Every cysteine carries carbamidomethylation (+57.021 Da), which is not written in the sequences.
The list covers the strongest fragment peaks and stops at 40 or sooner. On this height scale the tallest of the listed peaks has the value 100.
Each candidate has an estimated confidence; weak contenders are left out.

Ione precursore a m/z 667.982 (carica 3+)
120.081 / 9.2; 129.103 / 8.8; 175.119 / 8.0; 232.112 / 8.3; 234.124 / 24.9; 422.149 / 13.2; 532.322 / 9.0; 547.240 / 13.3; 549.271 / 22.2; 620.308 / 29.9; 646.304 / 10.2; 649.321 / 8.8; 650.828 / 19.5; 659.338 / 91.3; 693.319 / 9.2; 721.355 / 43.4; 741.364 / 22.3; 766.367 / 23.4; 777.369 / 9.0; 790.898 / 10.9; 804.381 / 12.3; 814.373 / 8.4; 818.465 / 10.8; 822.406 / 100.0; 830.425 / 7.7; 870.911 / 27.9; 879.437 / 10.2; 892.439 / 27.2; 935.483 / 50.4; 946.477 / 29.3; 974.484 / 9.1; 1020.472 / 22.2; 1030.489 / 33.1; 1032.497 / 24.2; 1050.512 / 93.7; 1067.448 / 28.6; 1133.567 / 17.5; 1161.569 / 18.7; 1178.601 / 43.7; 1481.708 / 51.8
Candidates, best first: {"NFCVSTDKDITTACELK": 0.99}
Modified residues: only the fixed ones
Chemical formula: C83H136N22O31S2
Bond coverage: 10 of 16
Protein's organism: Toxoplasma gondii
Order taken from the database: N1-F2, S5-D7, C14-K17
Fragment assignments: 549.27 is y4, 620.31 is y5, 721.36 is y6, 822.41 is y7, 935.48 is y8, 1050.51 is y9, 1178.60 is y10, 1481.71 is y13, 741.36 is y13^2, 790.90 is y14^2, 870.91 is y15^2, 422.15 is b3, 1067.45 is b9, 129.10 is y1-H2O, 804.38 is y7-H2O, 1032.50 is y9-H2O, 1161.57 is y10-NH3, 234.12 is a2, 120.08 is imm F

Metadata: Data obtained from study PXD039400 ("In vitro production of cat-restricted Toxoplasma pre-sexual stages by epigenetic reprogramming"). The study covers Homo sapiens and Toxoplasma gondii RH. Experimental condition: strain: RH AP2XII-1 mAID / AP2XI-2 mAID; material: infected human foreskin fibroblast cells; genotype: AP2XII-1 and AP2XI-2 conditional double knockdown (auxin-inducible degron); treatment: indole-3-acetic acid (AP2 depletion); time: 48 h; medium: DMEM with 10% fetal bovine serum. The digestion used trypsin. Instrument = Q Exactive HF.